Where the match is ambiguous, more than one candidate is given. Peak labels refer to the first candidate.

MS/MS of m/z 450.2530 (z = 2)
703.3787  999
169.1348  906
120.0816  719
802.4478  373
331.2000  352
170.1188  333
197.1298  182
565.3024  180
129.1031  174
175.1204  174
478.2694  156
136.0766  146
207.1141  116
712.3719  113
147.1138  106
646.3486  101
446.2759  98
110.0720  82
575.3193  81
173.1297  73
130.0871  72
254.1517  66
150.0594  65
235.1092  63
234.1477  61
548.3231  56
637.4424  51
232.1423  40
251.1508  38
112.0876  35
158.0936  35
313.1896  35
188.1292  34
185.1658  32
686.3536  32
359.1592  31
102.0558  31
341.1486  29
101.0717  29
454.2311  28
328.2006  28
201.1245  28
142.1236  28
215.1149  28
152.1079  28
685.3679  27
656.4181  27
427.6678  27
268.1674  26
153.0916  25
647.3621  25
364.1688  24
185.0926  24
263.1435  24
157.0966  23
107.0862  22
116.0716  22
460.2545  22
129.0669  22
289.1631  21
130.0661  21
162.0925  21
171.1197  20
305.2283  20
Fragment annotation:
y1+ 175.1204
y2+ 232.1423
y4+ 446.2759
y5+ 575.3193
y7+ 703.3787
y8+ 802.4478
b2+ 197.1298
b3+ 254.1517
b5+ 454.2311
y1-NH3+ 158.0936
y2-NH3+ 215.1149
y3-NH3+ 328.2006
y7-H2O+ 685.3679
y7-NH3+ 686.3536
a2+ 169.1348
internal-GA-CO 101.0717
internal-GA 129.0669
internal-VG-CO 129.1031
internal-VG 157.0966
internal-GAET 359.1592
immonium E 102.0558
immonium R-NH3 112.0876
Suggested sequence: PVGAETLGR
Match confidence: 0.99
Chemical formula: C38H66N12O13
Specificity: one end was not made by the enzyme
Residues whose order the peaks leave open: T6-L7

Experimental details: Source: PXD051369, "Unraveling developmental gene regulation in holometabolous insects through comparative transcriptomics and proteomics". Taxonomy: Bombyx mori. Sample conditions: material: whole animal; time: egg, freshly laid (white); stage: egg. The enzyme used for digestion was trypsin. The fragmentation method was HCD, and the measurements were made on Orbitrap Exploris 480.